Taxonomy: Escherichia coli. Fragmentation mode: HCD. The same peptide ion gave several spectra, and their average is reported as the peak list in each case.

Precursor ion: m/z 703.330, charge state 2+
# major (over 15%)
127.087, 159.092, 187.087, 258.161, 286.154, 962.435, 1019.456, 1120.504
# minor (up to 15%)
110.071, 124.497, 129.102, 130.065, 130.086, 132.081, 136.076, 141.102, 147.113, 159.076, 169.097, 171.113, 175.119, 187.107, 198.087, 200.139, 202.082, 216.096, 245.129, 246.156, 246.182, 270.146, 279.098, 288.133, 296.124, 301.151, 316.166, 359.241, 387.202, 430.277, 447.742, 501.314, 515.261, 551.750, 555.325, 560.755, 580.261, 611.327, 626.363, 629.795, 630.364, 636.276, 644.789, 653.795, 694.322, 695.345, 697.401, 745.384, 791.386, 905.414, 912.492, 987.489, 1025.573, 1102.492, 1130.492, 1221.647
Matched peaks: 175.119 = y1+ +R, 246.156 = y2+ +A, 359.241 = y3+ +L, 430.277 = y4+ +A, 501.314 = y5+ +A, 745.384 = y7+ +DE, 905.414 = y8+ +C[Carbamidomethyl], 962.435 = y9+ +G, 1019.456 = y10+ +G, 1120.504 = y11+ +T, 560.755 = y11++, 653.795 = y12++ +W, 286.154 = b2+ +VW, 387.202 = b3+ +T, 1102.492 = y11-H2O+, 551.750 = y11-H2O++, 644.789 = y12-H2O++, 258.161 = a2+, 694.322 = precursor-H2O++, 159.076 = internal TG, 198.087 = internal TGG-H2O, 216.096 = internal TGG, 288.133 = internal WT, 159.092 = Imm-W
Peptide: VWTGGC[Carbamidomethyl]DEAALAR
ID confidence: almost certain
Other contenders: n/a
Modified residues: carbamidomethylation on C6
Formula: C59H92N18O20S
Monoisotopic mass: 1404.6456 Da